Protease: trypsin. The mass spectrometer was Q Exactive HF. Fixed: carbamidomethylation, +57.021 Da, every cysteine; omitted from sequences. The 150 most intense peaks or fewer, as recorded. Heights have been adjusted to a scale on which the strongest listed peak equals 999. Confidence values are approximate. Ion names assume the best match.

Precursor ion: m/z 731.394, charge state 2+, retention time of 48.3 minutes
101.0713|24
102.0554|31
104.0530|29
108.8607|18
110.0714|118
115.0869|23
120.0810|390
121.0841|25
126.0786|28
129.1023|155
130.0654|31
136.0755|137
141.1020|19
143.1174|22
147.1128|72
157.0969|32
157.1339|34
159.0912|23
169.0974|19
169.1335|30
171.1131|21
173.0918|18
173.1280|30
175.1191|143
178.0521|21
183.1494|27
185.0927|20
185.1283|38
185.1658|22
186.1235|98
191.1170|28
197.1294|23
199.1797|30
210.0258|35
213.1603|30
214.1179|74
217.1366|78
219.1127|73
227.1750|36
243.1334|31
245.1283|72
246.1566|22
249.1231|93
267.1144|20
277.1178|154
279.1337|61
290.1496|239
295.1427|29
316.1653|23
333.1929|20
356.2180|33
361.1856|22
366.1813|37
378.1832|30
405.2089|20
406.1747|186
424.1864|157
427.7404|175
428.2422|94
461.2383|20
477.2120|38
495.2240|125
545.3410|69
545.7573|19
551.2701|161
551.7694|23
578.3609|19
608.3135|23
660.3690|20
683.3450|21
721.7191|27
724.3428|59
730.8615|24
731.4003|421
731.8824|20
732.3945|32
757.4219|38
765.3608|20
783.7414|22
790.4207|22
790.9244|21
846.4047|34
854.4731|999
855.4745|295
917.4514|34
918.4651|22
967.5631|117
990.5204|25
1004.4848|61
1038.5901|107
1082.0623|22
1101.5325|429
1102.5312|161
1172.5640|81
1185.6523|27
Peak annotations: none made
Candidate: not identified